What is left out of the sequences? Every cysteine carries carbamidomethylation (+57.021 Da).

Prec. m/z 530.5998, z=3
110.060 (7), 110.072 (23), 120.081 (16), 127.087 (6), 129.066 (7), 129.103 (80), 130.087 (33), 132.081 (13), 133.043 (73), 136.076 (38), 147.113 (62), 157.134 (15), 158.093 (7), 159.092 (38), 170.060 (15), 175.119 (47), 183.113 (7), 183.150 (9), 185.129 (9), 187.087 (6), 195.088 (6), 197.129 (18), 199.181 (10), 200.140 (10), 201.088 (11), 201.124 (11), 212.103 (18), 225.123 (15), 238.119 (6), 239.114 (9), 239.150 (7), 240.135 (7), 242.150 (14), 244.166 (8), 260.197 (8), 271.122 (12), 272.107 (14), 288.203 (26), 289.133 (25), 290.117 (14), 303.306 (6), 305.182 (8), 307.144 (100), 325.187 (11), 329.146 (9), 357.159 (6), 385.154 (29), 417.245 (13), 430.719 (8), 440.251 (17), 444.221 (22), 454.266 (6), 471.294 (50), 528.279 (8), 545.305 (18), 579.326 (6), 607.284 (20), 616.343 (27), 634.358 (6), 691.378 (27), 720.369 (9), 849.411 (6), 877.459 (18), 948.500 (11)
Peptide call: EVAEQLAEIYGPDR (90%)
Chemical formula: C69H108N18O25; Precursor error: +2.7 ppm; Cleavages seen: 5 of 13; Taxon: Mus musculus; Measured neutral mass: 1588.778 Da; Residues whose order the peaks leave open: E1-A7, G11-D13
Explained peaks: [(136.076, "Imm-Y"), (158.093, "y1-NH3+"), (175.119, "y1+"), (201.124, "a2+"), (444.221, "y4+"), (607.284, "y5+"), (720.369, "y6+"), (849.411, "y7+")]

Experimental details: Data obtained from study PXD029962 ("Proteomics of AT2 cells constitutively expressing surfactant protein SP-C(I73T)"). Taxonomy: Mus musculus. Recorded for this sample: strain: C57BL/6J; material: isolated lung alveolar type 2 cells; genotype: Sftpc I73T knock-in with Emc3 deletion in AT2 cells (I73T/CreERT;Emc3 flox/flox). Proteolysis was carried out with trypsin. Note that the data were acquired on Q Exactive HF with HCD fragmentation.